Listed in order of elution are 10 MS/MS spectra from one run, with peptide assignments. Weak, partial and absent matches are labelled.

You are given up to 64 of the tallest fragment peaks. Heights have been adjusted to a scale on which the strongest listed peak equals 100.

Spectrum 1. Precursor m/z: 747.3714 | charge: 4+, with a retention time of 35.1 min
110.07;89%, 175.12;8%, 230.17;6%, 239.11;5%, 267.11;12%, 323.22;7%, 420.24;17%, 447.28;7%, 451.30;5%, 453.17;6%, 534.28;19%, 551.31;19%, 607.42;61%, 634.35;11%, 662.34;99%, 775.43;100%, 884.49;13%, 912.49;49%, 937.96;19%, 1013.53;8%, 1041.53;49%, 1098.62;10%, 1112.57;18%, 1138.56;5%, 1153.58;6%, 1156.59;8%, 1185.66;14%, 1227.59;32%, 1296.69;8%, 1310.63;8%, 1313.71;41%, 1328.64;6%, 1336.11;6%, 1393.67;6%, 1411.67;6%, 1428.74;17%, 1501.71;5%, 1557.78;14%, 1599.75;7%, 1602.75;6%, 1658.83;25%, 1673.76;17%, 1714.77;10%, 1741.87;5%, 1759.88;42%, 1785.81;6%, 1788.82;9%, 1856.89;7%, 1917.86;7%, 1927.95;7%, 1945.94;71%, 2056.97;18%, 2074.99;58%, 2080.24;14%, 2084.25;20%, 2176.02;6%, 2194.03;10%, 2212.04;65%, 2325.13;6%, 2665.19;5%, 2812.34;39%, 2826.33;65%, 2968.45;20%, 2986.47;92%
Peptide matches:
- (+304.21)-DNQIHEADTTEDQSGATFDK(+304.21)R (prob. 99%)
Assignments:
110.07;89% [immonium H], 175.12;8% [y(1)], 230.17;6% [?], 239.11;5% [int(HE-CO)], 267.11;12% [int(HE)], 323.22;7% [?], 420.24;17% [b(1)], 447.28;7% [?], 451.30;5% [?], 453.17;6% [int(HEAD)], 534.28;19% [b(2)], 551.31;19% [?], 607.42;61% [y(2)], 634.35;11% [a(3)], 662.34;99% [b(3)], 775.43;100% [b(4)], 884.49;13% [a(5)], 912.49;49% [b(5)], 937.96;19% [y(14)^2], 1013.53;8% [a(6)], 1041.53;49% [b(6)], 1098.62;10% [y(7)], 1112.57;18% [b(7)], 1138.56;5% [?], 1153.58;6% [?], 1156.59;8% [?], 1185.66;14% [y(8)], 1227.59;32% [b(8)], 1296.69;8% [y(9)-NH3], 1310.63;8% [b(9)-H2O], 1313.71;41% [y(9)], 1328.64;6% [b(9)], 1336.11;6% [?], 1393.67;6% [?], 1411.67;6% [b(10)-H2O], 1428.74;17% [y(10)], 1501.71;5% [?], 1557.78;14% [y(11)], 1599.75;7% [?], 1602.75;6% [?], 1658.83;25% [y(12)], 1673.76;17% [b(12)], 1714.77;10% [?], 1741.87;5% [y(13)-H2O], 1759.88;42% [y(13)], 1785.81;6% [?], 1788.82;9% [?], 1856.89;7% [y(14)-H2O], 1917.86;7% [?], 1927.95;7% [y(15)-H2O], 1945.94;71% [y(15)], 2056.97;18% [y(16)-H2O], 2074.99;58% [y(16)], 2080.24;14% [?], 2084.25;20% [?], 2176.02;6% [?], 2194.03;10% [y(17)-H2O], 2212.04;65% [y(17)], 2325.13;6% [y(18)], 2665.19;5% [?], 2812.34;39% [b(20)], 2826.33;65% [?], 2968.45;20% [?], 2986.47;92% [prec]

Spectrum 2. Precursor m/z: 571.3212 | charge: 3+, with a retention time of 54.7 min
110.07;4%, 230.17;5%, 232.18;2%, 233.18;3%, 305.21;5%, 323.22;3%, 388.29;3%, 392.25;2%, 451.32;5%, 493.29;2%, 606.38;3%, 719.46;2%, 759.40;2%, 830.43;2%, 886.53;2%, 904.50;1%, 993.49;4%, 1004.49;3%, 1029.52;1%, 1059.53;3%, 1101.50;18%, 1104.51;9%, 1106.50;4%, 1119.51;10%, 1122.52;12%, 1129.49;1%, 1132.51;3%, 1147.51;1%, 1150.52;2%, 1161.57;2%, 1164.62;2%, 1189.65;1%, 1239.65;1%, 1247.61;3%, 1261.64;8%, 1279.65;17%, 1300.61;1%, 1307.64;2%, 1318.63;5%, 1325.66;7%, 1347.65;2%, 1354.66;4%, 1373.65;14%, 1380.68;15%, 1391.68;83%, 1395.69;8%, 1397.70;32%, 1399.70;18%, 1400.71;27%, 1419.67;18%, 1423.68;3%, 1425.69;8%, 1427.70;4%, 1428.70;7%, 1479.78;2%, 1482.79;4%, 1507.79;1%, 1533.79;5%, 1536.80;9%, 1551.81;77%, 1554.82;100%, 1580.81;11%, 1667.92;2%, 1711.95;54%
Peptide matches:
- (+304.21)-STILYAGNDK(+304.21) with a sodium ion in place of a proton (+21.982 Da); the site is not settled (prob. 40%)
- none of these (prob. 60%)
Assignments:
110.07;4% [?], 230.17;5% [?], 232.18;2% [?], 233.18;3% [?], 305.21;5% [cleaved tag], 323.22;3% [?], 388.29;3% [?], 392.25;2% [b(1)], 451.32;5% [y(1)], 493.29;2% [b(2)], 606.38;3% [b(3)], 719.46;2% [b(4)], 759.40;2% [y(4)], 830.43;2% [y(5)], 886.53;2% [?], 904.50;1% [?], 993.49;4% [y(6)], 1004.49;3% [?], 1029.52;1% [?], 1059.53;3% [?], 1101.50;18% [?], 1104.51;9% [?], 1106.50;4% [?], 1119.51;10% [?], 1122.52;12% [?], 1129.49;1% [?], 1132.51;3% [?], 1147.51;1% [?], 1150.52;2% [?], 1161.57;2% [?], 1164.62;2% [?], 1189.65;1% [?], 1239.65;1% [?], 1247.61;3% [?], 1261.64;8% [b(9)], 1279.65;17% [?], 1300.61;1% [?], 1307.64;2% [?], 1318.63;5% [?], 1325.66;7% [?], 1347.65;2% [?], 1354.66;4% [?], 1373.65;14% [?], 1380.68;15% [?], 1391.68;83% [?], 1395.69;8% [?], 1397.70;32% [?], 1399.70;18% [?], 1400.71;27% [?], 1419.67;18% [?], 1423.68;3% [?], 1425.69;8% [?], 1427.70;4% [?], 1428.70;7% [?], 1479.78;2% [?], 1482.79;4% [?], 1507.79;1% [?], 1533.79;5% [?], 1536.80;9% [?], 1551.81;77% [?], 1554.82;100% [?], 1580.81;11% [?], 1667.92;2% [?], 1711.95;54% [prec]

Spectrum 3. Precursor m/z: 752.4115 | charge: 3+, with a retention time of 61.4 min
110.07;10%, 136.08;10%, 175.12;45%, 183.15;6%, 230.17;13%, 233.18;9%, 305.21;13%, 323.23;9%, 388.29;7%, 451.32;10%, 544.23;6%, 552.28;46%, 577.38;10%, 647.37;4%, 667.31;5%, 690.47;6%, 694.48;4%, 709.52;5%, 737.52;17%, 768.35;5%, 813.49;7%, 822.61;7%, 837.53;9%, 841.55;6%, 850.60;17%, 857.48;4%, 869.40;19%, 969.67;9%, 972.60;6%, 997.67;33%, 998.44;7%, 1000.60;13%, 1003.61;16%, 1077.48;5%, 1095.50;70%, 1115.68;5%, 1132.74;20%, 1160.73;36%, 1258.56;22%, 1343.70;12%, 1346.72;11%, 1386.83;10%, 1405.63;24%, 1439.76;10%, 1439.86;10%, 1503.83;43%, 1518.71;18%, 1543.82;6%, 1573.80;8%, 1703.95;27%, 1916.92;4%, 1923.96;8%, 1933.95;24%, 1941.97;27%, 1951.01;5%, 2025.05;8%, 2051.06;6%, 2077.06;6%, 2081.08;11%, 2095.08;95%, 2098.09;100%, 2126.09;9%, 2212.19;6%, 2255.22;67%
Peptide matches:
- (+304.21)-K(+304.21)IFYPETTDVYDR (prob. 99%)
Assignments:
110.07;10% [?], 136.08;10% [immonium Y], 175.12;45% [y(1)], 183.15;6% [?], 230.17;13% [?], 233.18;9% [?], 305.21;13% [cleaved tag], 323.23;9% [?], 388.29;7% [?], 451.32;10% [?], 544.23;6% [int(PETTD)], 552.28;46% [y(4)], 577.38;10% [?], 647.37;4% [?], 667.31;5% [y(5)], 690.47;6% [?], 694.48;4% [?], 709.52;5% [a(1)], 737.52;17% [b(1)], 768.35;5% [y(6)], 813.49;7% [?], 822.61;7% [a(2)], 837.53;9% [?], 841.55;6% [?], 850.60;17% [b(2)], 857.48;4% [?], 869.40;19% [y(7)], 969.67;9% [a(3)], 972.60;6% [?], 997.67;33% [b(3)], 998.44;7% [y(8)], 1000.60;13% [?], 1003.61;16% [?], 1077.48;5% [y(9)-H2O], 1095.50;70% [y(9)], 1115.68;5% [?], 1132.74;20% [a(4)], 1160.73;36% [b(4)], 1258.56;22% [y(10)], 1343.70;12% [?], 1346.72;11% [?], 1386.83;10% [b(6)], 1405.63;24% [y(11)], 1439.76;10% [?], 1439.86;10% [?], 1503.83;43% [?], 1518.71;18% [y(12)], 1543.82;6% [?], 1573.80;8% [?], 1703.95;27% [b(9)], 1916.92;4% [?], 1923.96;8% [?], 1933.95;24% [?], 1941.97;27% [?], 1951.01;5% [?], 2025.05;8% [?], 2051.06;6% [?], 2077.06;6% [?], 2081.08;11% [?], 2095.08;95% [?], 2098.09;100% [?], 2126.09;9% [?], 2212.19;6% [?], 2255.22;67% [prec]

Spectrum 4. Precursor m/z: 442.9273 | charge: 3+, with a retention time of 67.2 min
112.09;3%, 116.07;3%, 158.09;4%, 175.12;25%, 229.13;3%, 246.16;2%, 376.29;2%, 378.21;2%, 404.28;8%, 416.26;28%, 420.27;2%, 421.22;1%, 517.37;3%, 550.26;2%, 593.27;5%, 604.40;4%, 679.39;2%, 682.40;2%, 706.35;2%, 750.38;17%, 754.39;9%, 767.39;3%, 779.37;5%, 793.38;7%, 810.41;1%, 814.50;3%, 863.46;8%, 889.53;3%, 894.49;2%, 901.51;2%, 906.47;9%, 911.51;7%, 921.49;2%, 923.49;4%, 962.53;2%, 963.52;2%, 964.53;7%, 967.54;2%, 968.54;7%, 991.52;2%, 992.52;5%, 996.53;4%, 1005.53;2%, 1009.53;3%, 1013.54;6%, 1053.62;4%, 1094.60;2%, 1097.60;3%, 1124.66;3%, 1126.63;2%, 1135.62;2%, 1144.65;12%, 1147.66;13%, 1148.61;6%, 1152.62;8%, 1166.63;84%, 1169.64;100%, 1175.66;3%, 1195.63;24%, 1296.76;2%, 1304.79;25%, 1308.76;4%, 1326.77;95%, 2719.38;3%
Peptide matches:
- (+304.21)-VLSIGDGIAR + a sodium ion in place of a proton (+21.982 Da) (site open) (prob. 90%)
Assignments:
112.09;3% [immonium R-NH3], 116.07;3% [?], 158.09;4% [y(1)-NH3], 175.12;25% [y(1)], 229.13;3% [y(2)-NH3], 246.16;2% [y(2)], 376.29;2% [a(1)], 378.21;2% [?], 404.28;8% [b(1)], 416.26;28% [y(4)], 420.27;2% [?], 421.22;1% [?], 517.37;3% [b(2)], 550.26;2% [?], 593.27;5% [y(6)-NH3], 604.40;4% [b(3)], 679.39;2% [?], 682.40;2% [?], 706.35;2% [y(7)-NH3], 750.38;17% [?], 754.39;9% [?], 767.39;3% [?], 779.37;5% [?], 793.38;7% [y(8)-NH3], 810.41;1% [y(8)], 814.50;3% [?], 863.46;8% [?], 889.53;3% [?], 894.49;2% [?], 901.51;2% [?], 906.47;9% [y(9)-NH3], 911.51;7% [b(6)], 921.49;2% [?], 923.49;4% [y(9)], 962.53;2% [?], 963.52;2% [?], 964.53;7% [?], 967.54;2% [?], 968.54;7% [b(7)], 991.52;2% [?], 992.52;5% [?], 996.53;4% [?], 1005.53;2% [?], 1009.53;3% [?], 1013.54;6% [?], 1053.62;4% [?], 1094.60;2% [?], 1097.60;3% [?], 1124.66;3% [?], 1126.63;2% [?], 1135.62;2% [?], 1144.65;12% [?], 1147.66;13% [?], 1148.61;6% [?], 1152.62;8% [?], 1166.63;84% [?], 1169.64;100% [?], 1175.66;3% [?], 1195.63;24% [?], 1296.76;2% [?], 1304.79;25% [?], 1308.76;4% [?], 1326.77;95% [prec], 2719.38;3% [?]

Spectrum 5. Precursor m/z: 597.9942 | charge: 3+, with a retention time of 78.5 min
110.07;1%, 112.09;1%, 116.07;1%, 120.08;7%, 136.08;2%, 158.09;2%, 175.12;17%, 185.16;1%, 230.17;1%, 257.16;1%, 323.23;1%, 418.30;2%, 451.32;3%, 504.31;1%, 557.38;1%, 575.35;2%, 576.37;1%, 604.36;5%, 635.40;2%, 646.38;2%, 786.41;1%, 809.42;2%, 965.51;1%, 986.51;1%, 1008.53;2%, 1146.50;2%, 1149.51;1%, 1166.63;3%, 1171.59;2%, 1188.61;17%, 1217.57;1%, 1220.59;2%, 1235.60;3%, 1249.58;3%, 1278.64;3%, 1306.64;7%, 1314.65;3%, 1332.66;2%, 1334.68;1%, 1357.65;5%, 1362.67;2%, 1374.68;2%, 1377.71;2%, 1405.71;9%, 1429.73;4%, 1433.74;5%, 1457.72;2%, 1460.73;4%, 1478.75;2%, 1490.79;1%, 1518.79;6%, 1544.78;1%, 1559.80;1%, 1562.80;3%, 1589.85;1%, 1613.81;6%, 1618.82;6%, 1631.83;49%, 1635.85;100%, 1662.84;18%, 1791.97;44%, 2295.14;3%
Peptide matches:
- (+304.21)-LGEYGFQNAVLVR with a sodium ion in place of a proton (+21.982 Da); the site is not settled (prob. 90%)
Assignments:
110.07;1% [?], 112.09;1% [immonium R-NH3], 116.07;1% [?], 120.08;7% [immonium F], 136.08;2% [immonium Y], 158.09;2% [y(1)-NH3], 175.12;17% [y(1)], 185.16;1% [?], 230.17;1% [?], 257.16;1% [y(2)-NH3], 323.23;1% [?], 418.30;2% [b(1)], 451.32;3% [?], 504.31;1% [?], 557.38;1% [y(5)], 575.35;2% [?], 576.37;1% [?], 604.36;5% [?], 635.40;2% [?], 646.38;2% [?], 786.41;1% [?], 809.42;2% [?], 965.51;1% [?], 986.51;1% [?], 1008.53;2% [?], 1146.50;2% [?], 1149.51;1% [?], 1166.63;3% [y(10)], 1171.59;2% [?], 1188.61;17% [?], 1217.57;1% [?], 1220.59;2% [?], 1235.60;3% [b(8)], 1249.58;3% [?], 1278.64;3% [a(9)], 1306.64;7% [b(9)], 1314.65;3% [?], 1332.66;2% [?], 1334.68;1% [?], 1357.65;5% [y(12)-NH3], 1362.67;2% [?], 1374.68;2% [y(12)], 1377.71;2% [a(10)], 1405.71;9% [b(10)], 1429.73;4% [?], 1433.74;5% [?], 1457.72;2% [?], 1460.73;4% [?], 1478.75;2% [?], 1490.79;1% [a(11)], 1518.79;6% [b(11)], 1544.78;1% [?], 1559.80;1% [?], 1562.80;3% [?], 1589.85;1% [?], 1613.81;6% [?], 1618.82;6% [?], 1631.83;49% [?], 1635.85;100% [?], 1662.84;18% [?], 1791.97;44% [prec], 2295.14;3% [?]

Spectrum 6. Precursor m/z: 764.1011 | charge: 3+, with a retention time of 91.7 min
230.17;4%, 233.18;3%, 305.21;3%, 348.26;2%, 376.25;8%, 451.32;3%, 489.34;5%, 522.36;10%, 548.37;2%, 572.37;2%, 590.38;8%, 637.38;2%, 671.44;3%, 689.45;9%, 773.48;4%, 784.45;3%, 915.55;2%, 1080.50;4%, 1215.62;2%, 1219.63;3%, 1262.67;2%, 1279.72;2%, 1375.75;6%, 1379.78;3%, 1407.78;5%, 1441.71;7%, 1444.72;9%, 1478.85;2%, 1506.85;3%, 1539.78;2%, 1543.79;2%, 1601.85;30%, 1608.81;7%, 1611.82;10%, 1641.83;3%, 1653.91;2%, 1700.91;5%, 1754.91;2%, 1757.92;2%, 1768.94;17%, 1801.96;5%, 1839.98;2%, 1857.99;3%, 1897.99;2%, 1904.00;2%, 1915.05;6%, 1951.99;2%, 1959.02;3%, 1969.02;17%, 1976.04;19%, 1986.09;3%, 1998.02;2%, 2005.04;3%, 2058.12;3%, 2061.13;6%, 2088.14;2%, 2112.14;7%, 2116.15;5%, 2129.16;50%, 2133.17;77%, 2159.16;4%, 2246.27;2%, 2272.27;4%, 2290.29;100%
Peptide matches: unknown

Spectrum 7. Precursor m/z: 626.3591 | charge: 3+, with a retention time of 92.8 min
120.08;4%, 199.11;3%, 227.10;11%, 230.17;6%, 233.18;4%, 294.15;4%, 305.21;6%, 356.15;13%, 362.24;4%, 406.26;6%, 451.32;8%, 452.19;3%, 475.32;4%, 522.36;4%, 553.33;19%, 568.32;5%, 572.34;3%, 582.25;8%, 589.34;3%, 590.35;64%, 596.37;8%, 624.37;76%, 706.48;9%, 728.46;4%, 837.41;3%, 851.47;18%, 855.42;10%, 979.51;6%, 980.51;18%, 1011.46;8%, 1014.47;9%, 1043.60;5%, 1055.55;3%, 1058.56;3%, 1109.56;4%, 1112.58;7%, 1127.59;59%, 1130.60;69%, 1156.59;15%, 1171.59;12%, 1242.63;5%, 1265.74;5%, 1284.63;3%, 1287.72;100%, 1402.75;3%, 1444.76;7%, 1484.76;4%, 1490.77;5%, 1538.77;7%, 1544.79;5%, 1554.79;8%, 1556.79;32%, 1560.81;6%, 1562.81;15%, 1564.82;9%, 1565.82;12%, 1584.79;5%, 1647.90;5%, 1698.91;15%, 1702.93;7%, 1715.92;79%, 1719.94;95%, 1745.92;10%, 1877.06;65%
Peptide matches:
- (+304.21)-GIDPFSLDALAK(+304.21) + a sodium ion in place of a proton (+21.982 Da) (site open) (prob. 90%)
Assignments:
120.08;4% [immonium F], 199.11;3% [?], 227.10;11% [?], 230.17;6% [?], 233.18;4% [?], 294.15;4% [?], 305.21;6% [cleaved tag], 356.15;13% [?], 362.24;4% [b(1)], 406.26;6% [?], 451.32;8% [y(1)], 452.19;3% [?], 475.32;4% [b(2)], 522.36;4% [y(2)], 553.33;19% [?], 568.32;5% [?], 572.34;3% [b(3)-H2O], 582.25;8% [int(PFSLD(+21.98))], 589.34;3% [?], 590.35;64% [b(3)], 596.37;8% [?], 624.37;76% [?], 706.48;9% [y(4)], 728.46;4% [?], 837.41;3% [?], 851.47;18% [?], 855.42;10% [?], 979.51;6% [?], 980.51;18% [?], 1011.46;8% [?], 1014.47;9% [?], 1043.60;5% [y(7)], 1055.55;3% [?], 1058.56;3% [?], 1109.56;4% [?], 1112.58;7% [?], 1127.59;59% [?], 1130.60;69% [?], 1156.59;15% [?], 1171.59;12% [b(8)], 1242.63;5% [b(9)], 1265.74;5% [?], 1284.63;3% [?], 1287.72;100% [y(9)], 1402.75;3% [y(10)], 1444.76;7% [?], 1484.76;4% [?], 1490.77;5% [?], 1538.77;7% [?], 1544.79;5% [?], 1554.79;8% [?], 1556.79;32% [?], 1560.81;6% [?], 1562.81;15% [?], 1564.82;9% [?], 1565.82;12% [?], 1584.79;5% [?], 1647.90;5% [?], 1698.91;15% [?], 1702.93;7% [?], 1715.92;79% [?], 1719.94;95% [?], 1745.92;10% [?], 1877.06;65% [prec]

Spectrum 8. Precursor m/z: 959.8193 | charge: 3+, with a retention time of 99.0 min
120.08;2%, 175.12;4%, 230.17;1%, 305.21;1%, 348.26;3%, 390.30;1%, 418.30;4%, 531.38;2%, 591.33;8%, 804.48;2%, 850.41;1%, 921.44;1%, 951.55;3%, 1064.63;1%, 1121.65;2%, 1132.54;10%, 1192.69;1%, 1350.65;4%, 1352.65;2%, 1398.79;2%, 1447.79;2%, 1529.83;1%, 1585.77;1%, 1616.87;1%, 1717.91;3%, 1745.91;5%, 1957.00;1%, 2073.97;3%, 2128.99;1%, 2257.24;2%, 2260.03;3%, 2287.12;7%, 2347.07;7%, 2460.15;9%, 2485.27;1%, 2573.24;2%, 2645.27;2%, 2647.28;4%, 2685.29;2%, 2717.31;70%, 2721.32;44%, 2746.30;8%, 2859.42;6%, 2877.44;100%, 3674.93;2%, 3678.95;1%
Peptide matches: none found

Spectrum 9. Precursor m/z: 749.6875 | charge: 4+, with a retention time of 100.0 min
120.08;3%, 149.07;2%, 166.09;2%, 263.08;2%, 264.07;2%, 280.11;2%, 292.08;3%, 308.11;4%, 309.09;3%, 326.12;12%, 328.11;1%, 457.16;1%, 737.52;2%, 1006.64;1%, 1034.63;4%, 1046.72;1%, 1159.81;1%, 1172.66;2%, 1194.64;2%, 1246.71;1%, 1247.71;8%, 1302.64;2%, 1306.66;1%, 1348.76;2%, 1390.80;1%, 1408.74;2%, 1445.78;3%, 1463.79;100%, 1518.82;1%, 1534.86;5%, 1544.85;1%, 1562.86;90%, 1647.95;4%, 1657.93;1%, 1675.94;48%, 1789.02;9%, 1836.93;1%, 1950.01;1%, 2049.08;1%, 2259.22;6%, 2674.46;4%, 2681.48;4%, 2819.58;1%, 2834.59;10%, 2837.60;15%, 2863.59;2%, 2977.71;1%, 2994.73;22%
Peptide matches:
- (+304.21)-K(+304.21)PLVIIAEDVDGEALSTLVLNR with a sodium ion in place of a proton (+21.982 Da); the site is not settled (prob. 40%)
- none of these (prob. 60%)
Assignments:
120.08;3% [?], 149.07;2% [?], 166.09;2% [?], 263.08;2% [?], 264.07;2% [?], 280.11;2% [?], 292.08;3% [?], 308.11;4% [?], 309.09;3% [?], 326.12;12% [?], 328.11;1% [?], 457.16;1% [?], 737.52;2% [b(1)], 1006.64;1% [?], 1034.63;4% [?], 1046.72;1% [b(4)], 1159.81;1% [b(5)], 1172.66;2% [y(11)], 1194.64;2% [?], 1246.71;1% [?], 1247.71;8% [?], 1302.64;2% [?], 1306.66;1% [?], 1348.76;2% [?], 1390.80;1% [?], 1408.74;2% [?], 1445.78;3% [?], 1463.79;100% [?], 1518.82;1% [?], 1534.86;5% [?], 1544.85;1% [?], 1562.86;90% [?], 1647.95;4% [?], 1657.93;1% [?], 1675.94;48% [?], 1789.02;9% [?], 1836.93;1% [y(17)], 1950.01;1% [y(18)], 2049.08;1% [y(19)], 2259.22;6% [y(21)], 2674.46;4% [?], 2681.48;4% [?], 2819.58;1% [?], 2834.59;10% [?], 2837.60;15% [?], 2863.59;2% [?], 2977.71;1% [?], 2994.73;22% [?]

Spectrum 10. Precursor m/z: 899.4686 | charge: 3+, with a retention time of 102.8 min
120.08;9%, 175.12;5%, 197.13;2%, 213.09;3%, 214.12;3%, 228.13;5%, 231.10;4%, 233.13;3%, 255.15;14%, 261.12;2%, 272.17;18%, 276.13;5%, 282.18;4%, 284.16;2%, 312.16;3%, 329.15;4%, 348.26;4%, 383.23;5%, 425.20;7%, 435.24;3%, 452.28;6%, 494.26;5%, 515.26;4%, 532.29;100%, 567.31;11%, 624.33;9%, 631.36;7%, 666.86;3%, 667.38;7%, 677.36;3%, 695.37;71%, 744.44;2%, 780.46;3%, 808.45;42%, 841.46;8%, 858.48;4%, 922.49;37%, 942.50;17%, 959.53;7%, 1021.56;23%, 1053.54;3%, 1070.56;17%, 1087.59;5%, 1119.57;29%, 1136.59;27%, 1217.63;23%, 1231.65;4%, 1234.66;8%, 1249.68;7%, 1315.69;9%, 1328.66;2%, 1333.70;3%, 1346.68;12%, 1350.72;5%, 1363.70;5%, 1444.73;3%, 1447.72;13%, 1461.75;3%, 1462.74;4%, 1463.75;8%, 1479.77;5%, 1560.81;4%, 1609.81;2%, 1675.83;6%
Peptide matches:
- (+304.21)-FDGALNVDLTEFQ(-17.03)TNLVPYPR (prob. 60%)
- (+304.21)-FDGALNVDLTEFQTN(-17.03)LVPYPR (prob. 5%)
- none of these (prob. 35%)
The peaks do not settle the modification site.
Assignments, taking the likeliest candidate:
120.08;9% [immonium F], 175.12;5% [y(1)], 197.13;2% [int(VP)], 213.09;3% [int(Q(-17.03)T)], 214.12;3% [int(NV)], 228.13;5% [int(LN)], 231.10;4% [int(TE)], 233.13;3% [int(PY-CO)], 255.15;14% [y(2)-NH3], 261.12;2% [int(PY)], 272.17;18% [y(2)], 276.13;5% [?], 282.18;4% [?], 284.16;2% [?], 312.16;3% [?], 329.15;4% [int(NVD)], 348.26;4% [?], 383.23;5% [?], 425.20;7% [?], 435.24;3% [y(3)], 452.28;6% [b(1)], 494.26;5% [?], 515.26;4% [y(4)-NH3], 532.29;100% [y(4)], 567.31;11% [b(2)], 624.33;9% [b(3)], 631.36;7% [y(5)], 666.86;3% [?], 667.38;7% [a(4)], 677.36;3% [b(4)-H2O], 695.37;71% [b(4)], 744.44;2% [y(6)], 780.46;3% [a(5)], 808.45;42% [b(5)], 841.46;8% [y(7)-NH3], 858.48;4% [y(7)], 922.49;37% [b(6)], 942.50;17% [y(8)-NH3], 959.53;7% [y(8)], 1021.56;23% [b(7)], 1053.54;3% [y(9)-NH3], 1070.56;17% [y(9)], 1087.59;5% [?], 1119.57;29% [b(8)-NH3], 1136.59;27% [b(8)], 1217.63;23% [y(10)], 1231.65;4% [?], 1234.66;8% [?], 1249.68;7% [b(9)], 1315.69;9% [?], 1328.66;2% [y(11)-H2O], 1333.70;3% [b(10)-NH3], 1346.68;12% [y(11)], 1350.72;5% [b(10)], 1363.70;5% [?], 1444.73;3% [?], 1447.72;13% [y(12)], 1461.75;3% [b(11)-H2O], 1462.74;4% [b(11)-NH3], 1463.75;8% [?], 1479.77;5% [b(11)], 1560.81;4% [y(13)], 1609.81;2% [b(12)-NH3], 1675.83;6% [y(14)]

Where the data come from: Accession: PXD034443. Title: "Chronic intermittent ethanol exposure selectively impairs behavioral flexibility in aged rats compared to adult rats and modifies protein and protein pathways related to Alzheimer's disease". Material from Rattus norvegicus was analysed. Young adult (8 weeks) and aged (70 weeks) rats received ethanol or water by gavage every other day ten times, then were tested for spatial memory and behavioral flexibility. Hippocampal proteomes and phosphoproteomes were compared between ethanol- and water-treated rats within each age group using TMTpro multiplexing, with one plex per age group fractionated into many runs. Sample conditions: material: hippocampus; time: aged (70 weeks old at start); tmt mix: ethanol gavage and water gavage rats; fraction: 9. Proteins were proteolysed with trypsin. Mass spectrometer used: Q Exactive HF.